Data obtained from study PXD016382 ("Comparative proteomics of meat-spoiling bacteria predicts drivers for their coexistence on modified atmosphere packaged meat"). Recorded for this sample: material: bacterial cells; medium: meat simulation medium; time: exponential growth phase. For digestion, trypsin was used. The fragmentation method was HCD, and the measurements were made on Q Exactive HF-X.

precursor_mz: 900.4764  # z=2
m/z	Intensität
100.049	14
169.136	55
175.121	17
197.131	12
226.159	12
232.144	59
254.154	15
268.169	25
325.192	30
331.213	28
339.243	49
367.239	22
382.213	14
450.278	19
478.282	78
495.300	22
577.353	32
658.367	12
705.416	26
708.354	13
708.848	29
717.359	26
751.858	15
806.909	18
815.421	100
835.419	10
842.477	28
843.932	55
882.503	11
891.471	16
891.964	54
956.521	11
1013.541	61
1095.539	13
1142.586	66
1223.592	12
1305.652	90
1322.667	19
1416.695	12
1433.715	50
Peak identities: 175.121 = y_1 +R | 232.144 = y_2 +G | 331.213 = y_3 +V | 478.282 = y_4 +F | 577.353 = y_5 +V | 705.416 = y_6 +Q | 842.477 = y_7 +H | 956.521 = y_8 +N | 1013.541 = y_9 +G | 1142.586 = y_10 +E | 1305.652 = y_11 +Y | 1433.715 = y_12 +Q | 717.359 = y_12²⁺ | 815.421 = y_14²⁺ +PV | 843.932 = y_15²⁺ +G | 268.169 = b_3 +LGP | 367.239 = b_4 +V | 495.300 = b_5 +Q | 658.367 = b_6 +Y | 1095.539 = b_10 | 1223.592 = b_11 +Q | 1322.667 = b_12 +V | 1416.695 = y_12-NH3 | 708.354 = y_12-H2O²⁺ | 708.848 = y_12-NH3²⁺ | 806.909 = y_14-NH3²⁺ | 835.419 = y_15-NH3²⁺ | 339.243 = a_4 | 891.471 = p-H2O²⁺ | 891.964 = p-NH3²⁺ | 169.136 = internal-PV-CO | 197.131 = internal-PV | 254.154 = internal-GPV | 325.192 = internal-PVQ | 382.213 = internal-GPVQ
First choice: LGPVQYEGNHQVFVGR
Conf.: 0.99
Modified residues: none
Molecular formula: C81H122N24O23
Monoisotopic mass: 1798.9115 Da
Precursor error: +14.9 ppm
Explained intensity: 94%
Cleavages seen: 15 of 15
Residues whose order the peaks leave open: none